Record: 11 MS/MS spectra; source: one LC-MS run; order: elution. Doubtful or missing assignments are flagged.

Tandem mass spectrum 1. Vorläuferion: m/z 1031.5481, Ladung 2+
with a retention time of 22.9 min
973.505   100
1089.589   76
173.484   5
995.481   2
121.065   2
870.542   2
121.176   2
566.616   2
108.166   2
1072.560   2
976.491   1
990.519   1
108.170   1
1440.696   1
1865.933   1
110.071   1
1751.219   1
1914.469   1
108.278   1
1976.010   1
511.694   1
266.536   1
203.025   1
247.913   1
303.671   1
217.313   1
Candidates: unassigned

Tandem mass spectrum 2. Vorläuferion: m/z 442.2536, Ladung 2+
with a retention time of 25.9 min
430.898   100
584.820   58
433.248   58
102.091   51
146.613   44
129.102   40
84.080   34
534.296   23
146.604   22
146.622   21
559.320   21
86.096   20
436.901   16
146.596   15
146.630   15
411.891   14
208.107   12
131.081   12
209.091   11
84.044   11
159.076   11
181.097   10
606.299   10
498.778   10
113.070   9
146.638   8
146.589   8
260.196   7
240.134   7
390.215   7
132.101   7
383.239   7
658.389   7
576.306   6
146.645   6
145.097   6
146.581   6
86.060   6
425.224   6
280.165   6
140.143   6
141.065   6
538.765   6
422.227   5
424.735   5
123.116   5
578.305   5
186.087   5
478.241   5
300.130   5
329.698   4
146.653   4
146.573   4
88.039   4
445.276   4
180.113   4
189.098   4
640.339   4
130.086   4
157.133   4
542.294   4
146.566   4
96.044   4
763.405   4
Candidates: {"QPVGGGQKL": "90%"}
PTMs: none | Bond coverage: 5 of 8 | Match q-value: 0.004 | Order not fixed by the main ion series: Q1-P2, G6-Q7
Fragment annotation: 84.044 imm. Q-17, 84.080 imm. K-17, 86.096 imm. L/I, 132.101 y1, 208.107 b2-18, 209.091 b2-17, 260.196 y2, 280.165 y6^2, 300.130 internal-GGGQ, 329.698 y7^2, 433.248 parent-18^2, 445.276 y4, 478.241 b6-18, 542.294 y6-17, 559.320 y6, 606.299 b7-18, 658.389 y7

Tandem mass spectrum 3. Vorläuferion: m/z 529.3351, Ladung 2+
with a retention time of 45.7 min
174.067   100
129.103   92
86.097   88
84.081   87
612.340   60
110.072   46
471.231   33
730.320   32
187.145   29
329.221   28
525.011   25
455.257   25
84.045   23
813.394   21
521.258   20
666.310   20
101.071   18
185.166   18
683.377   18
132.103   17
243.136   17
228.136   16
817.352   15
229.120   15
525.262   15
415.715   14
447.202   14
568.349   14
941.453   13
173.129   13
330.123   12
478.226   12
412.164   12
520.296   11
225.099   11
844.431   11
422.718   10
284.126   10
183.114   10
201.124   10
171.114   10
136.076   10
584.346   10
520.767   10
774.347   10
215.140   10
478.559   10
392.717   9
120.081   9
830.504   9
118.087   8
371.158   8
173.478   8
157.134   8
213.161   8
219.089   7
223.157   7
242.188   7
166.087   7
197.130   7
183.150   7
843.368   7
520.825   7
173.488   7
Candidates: unassigned

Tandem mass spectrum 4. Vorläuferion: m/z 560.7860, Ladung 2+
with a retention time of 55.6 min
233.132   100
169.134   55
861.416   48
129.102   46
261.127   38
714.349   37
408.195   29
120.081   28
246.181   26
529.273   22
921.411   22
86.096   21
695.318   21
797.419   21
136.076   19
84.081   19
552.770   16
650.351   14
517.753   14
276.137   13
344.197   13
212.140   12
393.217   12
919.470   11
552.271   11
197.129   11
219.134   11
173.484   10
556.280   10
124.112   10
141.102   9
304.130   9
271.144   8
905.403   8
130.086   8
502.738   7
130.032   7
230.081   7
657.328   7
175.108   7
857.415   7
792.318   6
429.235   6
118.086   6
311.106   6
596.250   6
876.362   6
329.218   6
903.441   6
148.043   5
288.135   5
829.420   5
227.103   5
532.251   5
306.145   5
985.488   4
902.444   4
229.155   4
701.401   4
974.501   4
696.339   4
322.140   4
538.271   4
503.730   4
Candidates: no peptide assigned

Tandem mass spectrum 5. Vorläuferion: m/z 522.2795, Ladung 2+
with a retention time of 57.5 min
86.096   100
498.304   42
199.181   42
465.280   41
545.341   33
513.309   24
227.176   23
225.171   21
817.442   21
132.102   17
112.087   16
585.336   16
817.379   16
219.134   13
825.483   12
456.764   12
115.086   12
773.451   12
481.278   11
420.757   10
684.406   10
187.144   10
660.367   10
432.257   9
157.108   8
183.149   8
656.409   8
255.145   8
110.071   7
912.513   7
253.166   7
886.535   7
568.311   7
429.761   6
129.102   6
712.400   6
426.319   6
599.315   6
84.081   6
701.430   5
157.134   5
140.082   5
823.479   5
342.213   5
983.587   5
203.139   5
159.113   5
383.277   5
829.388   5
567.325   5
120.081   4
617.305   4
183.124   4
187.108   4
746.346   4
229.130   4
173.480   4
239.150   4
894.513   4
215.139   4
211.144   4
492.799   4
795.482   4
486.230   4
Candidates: none found
Some peaks fit a peptide that may have been co-isolated: RLLDSVRAI, charge 2, m/z 521.82; its peaks: 132.102 y1, 203.139 y2, 383.277 b3, 498.304 b4, 545.341 y5, 585.336 b5, 660.367 y6, 684.406 b6, 773.451 y7, 886.535 y8

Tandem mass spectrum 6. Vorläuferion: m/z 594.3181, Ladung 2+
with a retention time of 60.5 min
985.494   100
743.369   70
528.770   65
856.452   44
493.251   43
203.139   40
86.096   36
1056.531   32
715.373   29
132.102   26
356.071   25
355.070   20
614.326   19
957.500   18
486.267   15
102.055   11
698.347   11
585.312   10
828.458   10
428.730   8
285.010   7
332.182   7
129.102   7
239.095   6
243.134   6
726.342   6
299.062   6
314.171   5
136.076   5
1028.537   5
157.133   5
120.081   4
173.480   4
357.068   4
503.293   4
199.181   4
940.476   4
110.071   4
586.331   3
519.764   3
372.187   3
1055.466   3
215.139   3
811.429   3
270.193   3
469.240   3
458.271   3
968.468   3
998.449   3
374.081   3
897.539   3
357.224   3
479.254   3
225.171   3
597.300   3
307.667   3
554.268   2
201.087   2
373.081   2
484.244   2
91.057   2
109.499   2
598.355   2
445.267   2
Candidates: {"RLSEQELEAL": "99%"}
PTMs: none | Bond coverage: 8 of 9 | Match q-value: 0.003 | Order not fixed by the main ion series: R1-L2
Fragment annotation: 86.096 imm. L/I, 102.055 imm. E, 132.102 y1, 201.087 internal-EA, 203.139 y2, 215.139 internal-EL-28, 243.134 internal-EL, 270.193 b2, 307.667 b5^2, 314.171 y3-18, 332.182 y3, 357.224 b3, 372.187 b6^2, 428.730 b7^2, 445.267 y4, 458.271 a4, 469.240 b4-17, 484.244 b8-18^2, 486.267 b4, 493.251 b8^2, 519.764 b9-18^2, 528.770 b9^2, 585.312 parent-18^2, 586.331 a5, 597.300 b5-17, 614.326 b5, 715.373 a6, 726.342 b6-17, 743.369 b6, 828.458 a7, 856.452 b7, 957.500 a8, 968.468 b8-17, 985.494 b8, 1028.537 a9, 1056.531 b9

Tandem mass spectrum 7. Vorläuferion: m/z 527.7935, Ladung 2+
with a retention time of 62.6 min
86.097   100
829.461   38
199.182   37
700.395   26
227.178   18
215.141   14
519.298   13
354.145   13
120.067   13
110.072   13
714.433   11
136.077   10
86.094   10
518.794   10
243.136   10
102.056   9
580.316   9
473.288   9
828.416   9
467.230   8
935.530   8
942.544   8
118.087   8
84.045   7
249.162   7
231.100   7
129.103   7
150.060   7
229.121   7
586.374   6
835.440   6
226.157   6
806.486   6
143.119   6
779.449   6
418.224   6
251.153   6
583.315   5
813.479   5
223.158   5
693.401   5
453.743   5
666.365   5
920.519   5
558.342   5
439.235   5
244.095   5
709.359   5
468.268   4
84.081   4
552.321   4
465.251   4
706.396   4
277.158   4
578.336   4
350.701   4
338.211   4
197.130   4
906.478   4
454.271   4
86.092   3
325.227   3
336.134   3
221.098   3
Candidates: {"ILTDHILET": "75%"}
Fragment annotation: 84.045 imm. E-18, 86.097 imm. L/I, 102.056 y1-18, 110.072 imm. H, 120.067 y1, 197.130 internal-LT-18, 199.182 a2, 215.141 internal-LT, 227.178 b2, 231.100 y2-18, 243.136 internal-LE, 336.134 internal-TDH-18, 354.145 internal-TDH, 467.230 internal-LTDH, 468.268 b8^2, 518.794 parent-18^2, 552.321 a5, 580.316 b5, 693.401 b6, 709.359 y6-18, 806.486 b7, 828.416 y7, 935.530 b8
Further peaks fit a co-eluting peptide: HLVDIQEAM, charge 2, m/z 528.26; its peaks: 150.060 y1, 221.098 y2, 251.153 b2, 465.251 b4, 578.336 b5, 706.396 b6, 835.440 b7, 906.478 b8

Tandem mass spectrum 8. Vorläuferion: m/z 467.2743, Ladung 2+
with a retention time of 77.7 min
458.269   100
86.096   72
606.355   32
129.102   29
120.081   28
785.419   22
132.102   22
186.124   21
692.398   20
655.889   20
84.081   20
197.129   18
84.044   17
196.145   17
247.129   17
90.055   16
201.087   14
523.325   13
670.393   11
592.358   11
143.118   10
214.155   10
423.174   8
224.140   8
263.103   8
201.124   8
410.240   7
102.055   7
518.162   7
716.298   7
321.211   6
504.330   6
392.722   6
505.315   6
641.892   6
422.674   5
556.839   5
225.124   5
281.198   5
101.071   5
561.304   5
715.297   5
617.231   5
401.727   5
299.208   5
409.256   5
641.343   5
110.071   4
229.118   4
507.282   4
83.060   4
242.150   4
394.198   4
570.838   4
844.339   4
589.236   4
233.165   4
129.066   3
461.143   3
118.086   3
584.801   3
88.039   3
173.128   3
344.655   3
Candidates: {"QLGKIFDL": "95%"}
PTMs: none | Bond coverage: 5 of 7 | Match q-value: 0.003 | Order not fixed by the main ion series: Q1-L2, G3-K4
Fragment annotation: 84.044 imm. Q-17, 84.081 imm. K-17, 86.096 imm. L/I, 88.039 imm. D, 101.071 a1, 120.081 imm. F, 132.102 y1, 186.124 internal-GK, 214.155 a2, 224.140 b2-18, 225.124 b2-17, 229.118 y2-18, 242.150 b2, 247.129 y2, 263.103 internal-FD, 299.208 internal-LGK, 392.722 b7-18^2, 394.198 y3, 401.727 b7^2, 409.256 b4-18, 410.240 b4-17, 458.269 parent-18^2, 507.282 y4, 523.325 b5-17, 670.393 b6-17, 692.398 y6, 785.419 b7-17

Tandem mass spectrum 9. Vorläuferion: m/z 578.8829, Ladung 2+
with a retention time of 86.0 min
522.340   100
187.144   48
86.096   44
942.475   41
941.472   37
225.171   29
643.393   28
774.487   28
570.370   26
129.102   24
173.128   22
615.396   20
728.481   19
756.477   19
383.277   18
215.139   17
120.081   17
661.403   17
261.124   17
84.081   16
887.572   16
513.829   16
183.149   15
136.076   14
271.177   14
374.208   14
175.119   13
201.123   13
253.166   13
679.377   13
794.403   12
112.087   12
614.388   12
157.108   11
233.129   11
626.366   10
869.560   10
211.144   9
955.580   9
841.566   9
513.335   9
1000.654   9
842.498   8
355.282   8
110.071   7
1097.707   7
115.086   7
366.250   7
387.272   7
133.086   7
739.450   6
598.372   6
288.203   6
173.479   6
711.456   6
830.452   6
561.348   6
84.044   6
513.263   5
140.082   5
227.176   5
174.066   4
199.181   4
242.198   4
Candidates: {"RIIPYLLRL": "99%"}
PTMs: none | Bond coverage: 7 of 8 | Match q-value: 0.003 | Order not fixed by the main ion series: P4-Y5
Fragment annotation: 86.096 imm. L/I, 112.087 imm. R-17, 136.076 imm. Y, 242.198 a2, 253.166 b2-17, 271.177 y2-17, 288.203 y2, 355.282 a3, 366.250 b3-17, 374.208 internal-IPY, 383.277 b3, 513.335 b8^2, 570.370 parent-17^2, 615.396 a5, 626.366 b5-17, 643.393 b5, 728.481 a6, 739.450 b6-17, 756.477 b6, 774.487 y6, 841.566 a7, 869.560 b7, 887.572 y7, 1000.654 y8
Further peaks fit a co-eluting peptide: TLFDYEVRL, charge 2, m/z 578.31; its peaks: 215.139 b2, 387.272 y3, 679.377 y5, 794.403 y6, 941.472 y7

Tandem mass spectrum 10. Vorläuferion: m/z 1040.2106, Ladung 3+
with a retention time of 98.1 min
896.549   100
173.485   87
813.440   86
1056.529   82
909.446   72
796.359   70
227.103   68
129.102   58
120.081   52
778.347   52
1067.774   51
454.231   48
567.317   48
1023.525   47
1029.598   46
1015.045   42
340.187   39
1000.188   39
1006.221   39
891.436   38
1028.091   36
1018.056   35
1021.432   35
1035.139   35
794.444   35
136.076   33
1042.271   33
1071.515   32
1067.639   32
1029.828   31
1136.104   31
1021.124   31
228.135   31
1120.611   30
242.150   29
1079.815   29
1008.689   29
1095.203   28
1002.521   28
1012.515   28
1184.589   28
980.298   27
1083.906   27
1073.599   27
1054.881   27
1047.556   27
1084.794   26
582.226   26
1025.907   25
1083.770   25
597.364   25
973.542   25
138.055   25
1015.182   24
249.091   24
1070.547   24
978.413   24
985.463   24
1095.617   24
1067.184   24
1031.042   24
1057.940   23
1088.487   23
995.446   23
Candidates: unassigned

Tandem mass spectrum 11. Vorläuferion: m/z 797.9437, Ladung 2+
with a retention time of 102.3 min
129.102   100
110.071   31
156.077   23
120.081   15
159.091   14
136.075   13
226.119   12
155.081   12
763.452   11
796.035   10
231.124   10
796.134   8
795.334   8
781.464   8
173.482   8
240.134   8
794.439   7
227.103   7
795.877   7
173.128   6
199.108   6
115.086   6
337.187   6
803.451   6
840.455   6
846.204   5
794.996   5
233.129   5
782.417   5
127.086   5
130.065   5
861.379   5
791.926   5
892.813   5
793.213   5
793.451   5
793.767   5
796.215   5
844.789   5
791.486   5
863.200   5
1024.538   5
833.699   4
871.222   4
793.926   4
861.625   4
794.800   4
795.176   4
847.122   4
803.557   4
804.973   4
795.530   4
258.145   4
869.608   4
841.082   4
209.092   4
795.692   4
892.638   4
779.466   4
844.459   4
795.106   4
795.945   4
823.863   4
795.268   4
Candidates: no reliable match

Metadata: The sample is from Homo sapiens. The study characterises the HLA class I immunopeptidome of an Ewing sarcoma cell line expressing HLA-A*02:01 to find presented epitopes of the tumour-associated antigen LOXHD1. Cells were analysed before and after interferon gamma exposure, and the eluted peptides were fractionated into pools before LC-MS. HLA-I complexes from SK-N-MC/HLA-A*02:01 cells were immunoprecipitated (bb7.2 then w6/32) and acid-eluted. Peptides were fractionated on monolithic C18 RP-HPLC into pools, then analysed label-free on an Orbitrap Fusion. Sample conditions: run type: fraction series; strain: SK-N-MC expressing HLA-A*02:01; material: cells; health: Ewing sarcoma; treatment: interferon gamma; dose: 100 IU/mL; time: 24 h; extract: HLA class I peptides (bb7.2 immunoprecipitation); fraction: 10. The workflow contained no protease digestion step. Which instrument and fragmentation? Orbitrap Fusion and HCD.